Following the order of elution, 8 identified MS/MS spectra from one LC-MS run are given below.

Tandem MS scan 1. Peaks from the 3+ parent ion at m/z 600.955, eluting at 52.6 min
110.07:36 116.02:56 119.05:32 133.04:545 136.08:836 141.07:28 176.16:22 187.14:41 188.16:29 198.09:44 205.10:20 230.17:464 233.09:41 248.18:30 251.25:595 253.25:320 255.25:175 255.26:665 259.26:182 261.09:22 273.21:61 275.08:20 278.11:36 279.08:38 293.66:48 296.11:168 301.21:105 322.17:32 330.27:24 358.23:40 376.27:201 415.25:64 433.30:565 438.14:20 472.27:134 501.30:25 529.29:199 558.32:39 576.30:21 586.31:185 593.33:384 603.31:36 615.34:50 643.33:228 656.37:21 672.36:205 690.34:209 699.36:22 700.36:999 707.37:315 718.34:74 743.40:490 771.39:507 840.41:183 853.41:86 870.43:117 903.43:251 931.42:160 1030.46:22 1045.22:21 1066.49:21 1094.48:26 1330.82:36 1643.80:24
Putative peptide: (tmt)-AGGGGGGGAC(cam)YNC(cam)GK(tmt)
Confidence: 99%
Could also be: none
Elemental formula: C67[13C]8H119N21[15N]2O24S2 | Explained intensity: 71%
Matched peaks: 133.04 immonium C(cam); 136.08 immonium Y; 230.17 whole tag; 273.21 a1; 275.08 NC(cam) internal; 278.11 YN internal; 301.21 b1; 358.23 b2; 376.27 y1; 415.25 b3; 433.30 y2; 438.14 C(cam)YN internal; 472.27 b4; 501.30 a5; 529.29 b5; 558.32 a6; 576.30 y3-NH3; 586.31 b6; 593.33 y3; 615.34 a7; 643.33 b7; 672.36 a8; 690.34 y4-NH3; 700.36 b8; 707.37 y4; 743.40 a9; 771.39 b9; 853.41 y5-NH3; 870.43 y5; 903.43 a10; 931.42 b10; 1030.46 y6; 1066.49 a11; 1094.48 b11

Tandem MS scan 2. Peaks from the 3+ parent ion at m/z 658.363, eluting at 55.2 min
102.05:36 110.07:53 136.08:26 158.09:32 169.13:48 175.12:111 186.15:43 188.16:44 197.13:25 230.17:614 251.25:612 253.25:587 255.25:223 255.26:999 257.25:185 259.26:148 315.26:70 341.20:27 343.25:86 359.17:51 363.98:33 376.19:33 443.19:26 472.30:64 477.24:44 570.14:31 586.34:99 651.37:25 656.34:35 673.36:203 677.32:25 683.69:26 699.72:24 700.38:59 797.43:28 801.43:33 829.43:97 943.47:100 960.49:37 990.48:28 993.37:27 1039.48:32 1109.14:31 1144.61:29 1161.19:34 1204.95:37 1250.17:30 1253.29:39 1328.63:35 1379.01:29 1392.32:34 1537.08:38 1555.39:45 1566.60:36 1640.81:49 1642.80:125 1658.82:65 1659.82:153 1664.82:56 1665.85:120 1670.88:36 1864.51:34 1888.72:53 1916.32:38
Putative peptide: (tmt)-LENNENK(tmt)PVTNSR
Confidence: 90%
Could also be: none
Elemental formula: C77[13C]8H143N23[15N]2O28 | Explained intensity: 28%
Matched peaks: 102.05 immonium E; 158.09 y1-NH3; 175.12 y1; 230.17 whole tag; 315.26 a1; 343.25 b1; 359.17 y3-NH3; 376.19 y3; 472.30 b2; 477.24 y4; 586.34 b3; 656.34 y6-NH3; 673.36 y6; 700.38 b4; 801.43 a5; 829.43 b5; 943.47 b6

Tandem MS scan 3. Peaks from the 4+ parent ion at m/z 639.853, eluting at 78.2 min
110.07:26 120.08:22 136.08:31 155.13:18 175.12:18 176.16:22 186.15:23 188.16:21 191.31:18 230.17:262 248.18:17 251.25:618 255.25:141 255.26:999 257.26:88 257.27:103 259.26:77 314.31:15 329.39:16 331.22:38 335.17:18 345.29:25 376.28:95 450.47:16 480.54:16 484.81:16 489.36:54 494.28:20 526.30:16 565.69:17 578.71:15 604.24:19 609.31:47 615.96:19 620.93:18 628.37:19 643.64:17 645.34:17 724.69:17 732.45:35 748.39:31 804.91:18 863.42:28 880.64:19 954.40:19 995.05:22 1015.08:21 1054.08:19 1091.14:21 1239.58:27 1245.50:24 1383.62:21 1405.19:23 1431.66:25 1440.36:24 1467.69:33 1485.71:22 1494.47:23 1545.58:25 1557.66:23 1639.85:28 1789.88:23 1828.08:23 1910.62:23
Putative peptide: (tmt)-TYDRDNSGTIDK(tmt)NELK(tmt)
Confidence: 90%
Could also be: none
Elemental formula: C101[13C]12H185N26[15N]3O37 | Explained intensity: 19%
Matched peaks: 136.08 immonium Y; 230.17 whole tag; 331.22 b1; 376.28 y1; 489.36 y2; 494.28 b2; 609.31 b3; 732.45 y4; 748.39 b4-NH3; 863.42 b5-NH3; 1239.58 b9; 1467.69 b11

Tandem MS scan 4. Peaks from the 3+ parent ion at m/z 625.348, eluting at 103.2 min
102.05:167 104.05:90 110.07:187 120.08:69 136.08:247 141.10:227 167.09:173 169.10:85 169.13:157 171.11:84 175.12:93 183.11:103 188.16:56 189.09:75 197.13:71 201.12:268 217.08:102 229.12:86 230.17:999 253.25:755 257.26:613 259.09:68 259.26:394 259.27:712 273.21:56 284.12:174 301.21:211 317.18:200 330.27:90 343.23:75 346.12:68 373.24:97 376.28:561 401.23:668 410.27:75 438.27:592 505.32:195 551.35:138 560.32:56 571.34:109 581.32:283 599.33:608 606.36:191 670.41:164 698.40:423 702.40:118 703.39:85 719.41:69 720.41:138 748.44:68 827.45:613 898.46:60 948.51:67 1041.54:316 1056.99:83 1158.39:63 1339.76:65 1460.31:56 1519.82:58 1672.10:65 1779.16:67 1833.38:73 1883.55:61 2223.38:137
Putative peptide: (tmt)-GNPTVEVDLNTEK(tmt)
Confidence: 99%
Could also be: none
Elemental formula: C75[13C]8H138N18[15N]2O28 | Explained intensity: 44%
Matched peaks: 102.05 immonium E; 230.17 whole tag; 373.24 a2; 376.28 y1; 401.23 b2; 505.32 y2; 571.34 a4; 581.32 b4-H2O; 599.33 b4; 606.36 y3; 670.41 a5; 698.40 b5; 702.40 y4-H2O; 703.39 y4-NH3; 720.41 y4; 827.45 b6; 948.51 y6; 1041.54 b8

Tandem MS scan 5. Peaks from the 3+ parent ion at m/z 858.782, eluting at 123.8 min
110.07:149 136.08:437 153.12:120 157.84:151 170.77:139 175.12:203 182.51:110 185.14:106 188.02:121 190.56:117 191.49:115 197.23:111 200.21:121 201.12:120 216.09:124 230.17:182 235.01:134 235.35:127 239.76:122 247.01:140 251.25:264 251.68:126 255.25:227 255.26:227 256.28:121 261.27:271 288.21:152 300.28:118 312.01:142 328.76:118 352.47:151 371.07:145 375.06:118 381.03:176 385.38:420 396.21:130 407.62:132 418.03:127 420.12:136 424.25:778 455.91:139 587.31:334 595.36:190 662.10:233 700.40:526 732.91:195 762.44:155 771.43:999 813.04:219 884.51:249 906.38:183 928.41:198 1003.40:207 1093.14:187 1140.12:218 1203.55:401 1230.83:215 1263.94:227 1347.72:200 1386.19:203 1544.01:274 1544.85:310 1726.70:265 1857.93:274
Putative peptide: (tmt)-GHYLAIVSTTVETSNPEEEIR
Confidence: 90%
Could also be: none
Elemental formula: C109[13C]4H181N28[15N]O39 | Explained intensity: 34%
Matched peaks: 110.07 immonium H; 136.08 immonium Y; 175.12 y1; 230.17 whole tag; 288.21 y2; 424.25 b2; 587.31 b3; 700.40 b4; 771.43 b5; 884.51 b6; 1203.55 y10; 1857.93 y17-NH3

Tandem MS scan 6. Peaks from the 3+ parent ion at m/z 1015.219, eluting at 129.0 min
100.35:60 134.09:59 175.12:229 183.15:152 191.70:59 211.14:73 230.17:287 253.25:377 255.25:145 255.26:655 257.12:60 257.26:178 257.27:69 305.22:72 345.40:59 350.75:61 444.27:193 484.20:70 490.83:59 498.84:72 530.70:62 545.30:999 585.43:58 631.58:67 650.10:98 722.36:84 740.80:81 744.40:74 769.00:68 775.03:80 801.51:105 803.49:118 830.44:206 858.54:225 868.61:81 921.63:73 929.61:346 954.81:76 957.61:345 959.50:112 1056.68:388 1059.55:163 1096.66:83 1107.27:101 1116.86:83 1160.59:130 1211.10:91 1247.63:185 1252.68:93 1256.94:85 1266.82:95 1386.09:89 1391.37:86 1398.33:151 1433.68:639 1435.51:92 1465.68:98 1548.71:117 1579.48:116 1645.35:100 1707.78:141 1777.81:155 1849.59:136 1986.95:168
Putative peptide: (tmt)-VDK(tmt)GVVPLAGTDGESTTQGLDGLAER
Confidence: 99%
Could also be: none
Elemental formula: C124[13C]8H221N33[15N]2O46 | Explained intensity: 51%
Matched peaks: 175.12 y1; 183.15 PL-CO internal; 211.14 PL internal; 230.17 whole tag; 444.27 b2; 545.30 y5; 801.51 b3; 830.44 y8; 858.54 b4; 929.61 a5; 957.61 b5; 1056.68 b6; 1059.55 y10; 1160.59 y11; 1247.63 y12; 1266.82 b8; 1433.68 y14; 1548.71 y15; 1777.81 y18

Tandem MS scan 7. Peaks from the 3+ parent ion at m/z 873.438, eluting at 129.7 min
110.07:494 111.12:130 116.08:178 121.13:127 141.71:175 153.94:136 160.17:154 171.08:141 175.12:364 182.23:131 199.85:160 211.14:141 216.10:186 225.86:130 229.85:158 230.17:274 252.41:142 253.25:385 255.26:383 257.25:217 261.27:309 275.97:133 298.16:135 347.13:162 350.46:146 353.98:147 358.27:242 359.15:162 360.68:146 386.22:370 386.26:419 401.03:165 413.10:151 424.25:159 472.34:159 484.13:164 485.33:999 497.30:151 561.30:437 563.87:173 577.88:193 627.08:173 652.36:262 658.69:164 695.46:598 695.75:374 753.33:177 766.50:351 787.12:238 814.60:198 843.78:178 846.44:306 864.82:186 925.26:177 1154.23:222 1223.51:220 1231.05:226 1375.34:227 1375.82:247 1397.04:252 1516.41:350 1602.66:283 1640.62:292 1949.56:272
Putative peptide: (tmt)-GVVPLAGTDNEC(cam)TTQGLDGLSER
Confidence: 90%
Could also be: none
Elemental formula: C105[13C]4H181N30[15N]O41S | Explained intensity: 26%
Matched peaks: 175.12 y1; 230.17 whole tag; 358.27 a2; 386.26 b2; 485.33 b3; 561.30 y5; 695.46 b5; 766.50 b6; 846.44 y8

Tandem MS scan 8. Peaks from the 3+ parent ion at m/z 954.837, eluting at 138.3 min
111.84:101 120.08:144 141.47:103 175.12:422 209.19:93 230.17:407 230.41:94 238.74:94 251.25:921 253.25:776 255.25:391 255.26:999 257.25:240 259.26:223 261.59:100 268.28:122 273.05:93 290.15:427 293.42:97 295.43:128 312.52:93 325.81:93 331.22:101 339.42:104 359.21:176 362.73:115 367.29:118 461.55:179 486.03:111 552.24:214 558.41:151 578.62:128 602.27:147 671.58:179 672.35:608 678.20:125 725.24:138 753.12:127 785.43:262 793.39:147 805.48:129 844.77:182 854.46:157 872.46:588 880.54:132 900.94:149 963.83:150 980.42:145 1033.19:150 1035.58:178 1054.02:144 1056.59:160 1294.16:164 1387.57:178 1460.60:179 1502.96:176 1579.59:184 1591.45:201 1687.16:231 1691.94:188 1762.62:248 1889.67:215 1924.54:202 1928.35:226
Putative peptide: (tmt)-EAGAGGLSIAVEGPSK(tmt)AELDFDDR
Confidence: 90%
Could also be: none
Elemental formula: C118[13C]8H202N30[15N]2O43 | Explained intensity: 27%
Matched peaks: 120.08 immonium F; 175.12 y1; 230.17 whole tag; 290.15 y2; 331.22 a1; 359.21 b1; 552.24 y4; 672.35 b6; 785.43 b7; 854.46 b8-H2O; 872.46 b8; 980.42 y8; 1056.59 b10

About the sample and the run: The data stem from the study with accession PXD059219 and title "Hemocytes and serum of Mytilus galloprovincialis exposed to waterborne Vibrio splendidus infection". Taxonomy: Mytilus galloprovincialis. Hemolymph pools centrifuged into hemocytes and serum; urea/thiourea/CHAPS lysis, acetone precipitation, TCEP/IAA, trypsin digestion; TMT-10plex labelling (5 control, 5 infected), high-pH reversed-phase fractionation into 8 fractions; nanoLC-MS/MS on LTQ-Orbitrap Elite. Sample conditions: run type: fraction series; material: hemocytes; tmt mix: 5 control and 5 Vibrio splendidus infected pools; fraction: high pH fraction 4. The enzyme used for digestion was trypsin. Instrument = LTQ Orbitrap Elite.